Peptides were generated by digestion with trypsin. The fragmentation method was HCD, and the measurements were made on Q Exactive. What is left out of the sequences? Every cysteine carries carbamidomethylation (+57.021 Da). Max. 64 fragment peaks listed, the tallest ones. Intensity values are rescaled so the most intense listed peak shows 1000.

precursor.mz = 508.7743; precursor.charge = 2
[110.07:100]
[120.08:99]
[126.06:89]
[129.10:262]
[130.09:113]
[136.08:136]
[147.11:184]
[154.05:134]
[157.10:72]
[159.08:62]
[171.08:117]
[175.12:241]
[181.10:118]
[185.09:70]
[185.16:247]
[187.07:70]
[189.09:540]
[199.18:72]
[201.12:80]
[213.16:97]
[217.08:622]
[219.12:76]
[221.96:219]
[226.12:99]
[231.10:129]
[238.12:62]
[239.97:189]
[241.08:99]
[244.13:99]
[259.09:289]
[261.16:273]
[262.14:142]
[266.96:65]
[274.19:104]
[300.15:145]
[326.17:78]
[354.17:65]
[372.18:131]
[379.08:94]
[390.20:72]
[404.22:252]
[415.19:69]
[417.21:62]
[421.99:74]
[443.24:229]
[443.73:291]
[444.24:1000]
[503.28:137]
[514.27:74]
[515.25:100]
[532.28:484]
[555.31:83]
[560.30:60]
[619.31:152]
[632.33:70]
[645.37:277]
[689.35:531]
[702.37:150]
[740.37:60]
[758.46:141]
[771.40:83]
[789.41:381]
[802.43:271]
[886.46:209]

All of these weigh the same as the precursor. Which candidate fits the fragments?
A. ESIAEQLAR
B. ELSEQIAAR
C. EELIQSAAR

Candidate C.

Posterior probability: 99%
Peaks accounted for:
175.12: y1 +R
404.22: y4 +SAA
532.28: y5 +Q
645.37: y6 +I
758.46: y7 +L
259.09: b2 +EE
372.18: b3 +L
771.40: b7
514.27: y5-H2O
515.25: y5-NH3
241.08: b2-H2O
354.17: b3-H2O
231.10: a2